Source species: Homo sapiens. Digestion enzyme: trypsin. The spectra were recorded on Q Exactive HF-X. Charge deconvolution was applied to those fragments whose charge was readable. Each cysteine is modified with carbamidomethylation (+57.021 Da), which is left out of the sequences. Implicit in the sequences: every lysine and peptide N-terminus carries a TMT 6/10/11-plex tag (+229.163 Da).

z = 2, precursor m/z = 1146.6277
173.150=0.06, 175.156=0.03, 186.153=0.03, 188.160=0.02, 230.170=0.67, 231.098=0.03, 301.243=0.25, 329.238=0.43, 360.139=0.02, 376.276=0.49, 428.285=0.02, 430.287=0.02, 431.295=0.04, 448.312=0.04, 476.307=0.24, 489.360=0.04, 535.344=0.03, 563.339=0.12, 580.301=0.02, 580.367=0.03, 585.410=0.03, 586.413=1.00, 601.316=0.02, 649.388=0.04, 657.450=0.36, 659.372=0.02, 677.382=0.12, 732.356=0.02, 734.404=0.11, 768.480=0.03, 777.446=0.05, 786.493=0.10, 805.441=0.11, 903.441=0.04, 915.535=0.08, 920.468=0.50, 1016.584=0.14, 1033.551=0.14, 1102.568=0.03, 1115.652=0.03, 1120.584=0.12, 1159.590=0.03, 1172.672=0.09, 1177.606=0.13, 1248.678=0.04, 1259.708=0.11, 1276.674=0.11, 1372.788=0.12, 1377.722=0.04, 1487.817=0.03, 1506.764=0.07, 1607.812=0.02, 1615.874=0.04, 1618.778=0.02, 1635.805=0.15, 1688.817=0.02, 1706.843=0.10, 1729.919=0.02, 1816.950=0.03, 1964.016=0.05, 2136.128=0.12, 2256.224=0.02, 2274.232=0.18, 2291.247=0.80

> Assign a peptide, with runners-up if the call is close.
* VFSNGADLSGVTEEAPLK (confident, 99%)

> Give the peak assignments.
| m/z | ion |
|---|---|
| 376.276 | y1 |
| 489.360 | y2 |
| 586.413 | y3 |
| 657.450 | y4 |
| 786.493 | y5 |
| 915.535 | y6 |
| 1016.584 | y7 |
| 1115.652 | y8 |
| 1172.672 | y9 |
| 1259.708 | y10 |
| 1372.788 | y11 |
| 1487.817 | y12 |
| 1615.874 | y14 |
| 1729.919 | y15 |
| 1816.950 | y16 |
| 1964.016 | y17 |
| 329.238 | b1 |
| 476.307 | b2 |
| 563.339 | b3 |
| 677.382 | b4 |
| 734.404 | b5 |
| 805.441 | b6 |
| 920.468 | b7 |
| 1033.551 | b8 |
| 1120.584 | b9 |
| 1177.606 | b10 |
| 1276.674 | b11 |
| 1377.722 | b12 |
| 1506.764 | b13 |
| 1635.805 | b14 |
| 1706.843 | b15 |
| 768.480 | y5-H2O |
| 659.372 | b4-H2O |
| 903.441 | b7-NH3 |
| 1102.568 | b9-H2O |
| 1159.590 | b10-H2O |
| 1618.778 | b14-NH3 |
| 301.243 | a1 |
| 448.312 | a2 |
| 535.344 | a3 |
| 649.388 | a4 |
| 777.446 | a6 |
| 1248.678 | a11 |
| 1607.812 | a14 |
| 231.098 | TE internal |
| 360.139 | TEE internal |
| 230.170 | cleaved tag |

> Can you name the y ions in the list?
y1, y2, y3, y4, y5, y6, y7, y8, y9, y10, y11, y12, y14, y15, y16 and y17.